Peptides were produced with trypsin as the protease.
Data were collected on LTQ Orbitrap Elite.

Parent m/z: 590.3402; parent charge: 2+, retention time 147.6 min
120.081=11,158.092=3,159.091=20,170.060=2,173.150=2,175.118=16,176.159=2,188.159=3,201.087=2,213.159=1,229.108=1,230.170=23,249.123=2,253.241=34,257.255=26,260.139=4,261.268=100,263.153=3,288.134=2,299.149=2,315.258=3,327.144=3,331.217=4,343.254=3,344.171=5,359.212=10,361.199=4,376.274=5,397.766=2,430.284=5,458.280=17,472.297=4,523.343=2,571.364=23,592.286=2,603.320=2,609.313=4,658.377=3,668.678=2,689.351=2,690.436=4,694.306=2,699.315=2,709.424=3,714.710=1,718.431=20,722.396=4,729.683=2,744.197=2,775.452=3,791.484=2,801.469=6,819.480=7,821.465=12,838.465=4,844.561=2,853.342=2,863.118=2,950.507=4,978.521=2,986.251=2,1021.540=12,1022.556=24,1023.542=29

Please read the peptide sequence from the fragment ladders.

Neutral mass 1178.666 Da (precursor m/z 590.3402, 2+).

The y series goes from the C-terminus, and its starting value is water plus a proton (19.018):
y1 175.118: +156.100 = R
y2 361.199: +186.081 = W
y4 609.313: +248.114 = possibly F + T (order not shown)
y5 722.396: +113.083 = L/I
y6 821.465: +99.069 = V
From the last y ion up to MH+: 358.21 = E with the terminal +229.16

b series, N-terminal residue first, counted from a proton (1.007):
b1 359.212: +358.205 = E with the terminal +229.16
b2 458.280: +99.068 = V
b3 571.364: +113.084 = L/I
b4 718.431: +147.067 = F
b5 819.480: +101.049 = T
MH+ less water exceeds the last b ion by 342.18, corresponding to possibly R + W (order not shown)

The matched sequence, (tmt)-EVLFTWR, has a theoretical mass of 1178.665 Da. Note that the steps do not separate L from I.

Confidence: very high, 99%
Identified fragments:
  571.364 b3
  230.170 intact tag
  718.431 b4
  159.091 imm(W)
  458.280 b2
  175.118 y1
  821.465 y6
  120.081 imm(F)
  359.212 b1
  819.480 b5
  801.469 b5-H2O
  344.171 y2-NH3
  430.284 a2
  690.436 a4
  609.313 y4
  722.396 y5
  361.199 y2
  331.217 a1
  158.092 y1-NH3
  592.286 y4-NH3
  791.484 a5